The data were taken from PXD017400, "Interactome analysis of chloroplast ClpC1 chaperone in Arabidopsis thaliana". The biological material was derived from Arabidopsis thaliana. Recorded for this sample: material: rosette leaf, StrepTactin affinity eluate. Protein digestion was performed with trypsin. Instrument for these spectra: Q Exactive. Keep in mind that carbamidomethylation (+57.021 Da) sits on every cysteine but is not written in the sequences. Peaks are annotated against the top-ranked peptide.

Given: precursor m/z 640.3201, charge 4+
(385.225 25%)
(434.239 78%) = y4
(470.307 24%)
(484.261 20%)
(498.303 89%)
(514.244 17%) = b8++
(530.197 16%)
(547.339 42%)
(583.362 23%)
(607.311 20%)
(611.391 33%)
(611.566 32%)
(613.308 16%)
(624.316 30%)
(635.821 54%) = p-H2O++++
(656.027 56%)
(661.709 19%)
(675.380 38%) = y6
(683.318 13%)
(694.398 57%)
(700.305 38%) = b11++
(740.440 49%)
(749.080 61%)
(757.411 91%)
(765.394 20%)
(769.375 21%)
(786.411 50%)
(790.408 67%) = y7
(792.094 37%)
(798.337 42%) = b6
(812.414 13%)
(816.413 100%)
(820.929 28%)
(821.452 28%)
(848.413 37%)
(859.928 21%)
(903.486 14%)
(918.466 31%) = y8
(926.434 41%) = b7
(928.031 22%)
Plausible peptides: {"DFRDTYKTEQDKLQDQISTAR": 0.90}
Mods: none; Molecular formula: C108H172N32O40; Theoretical neutral mass: 2557.2409 Da; Precursor error: +4.1 ppm; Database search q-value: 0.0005; Measured neutral mass: 2557.251 Da; Order not shown by the fragments: D1-Y6, E9-D11, K12-L13, Q16-I17, S18-R21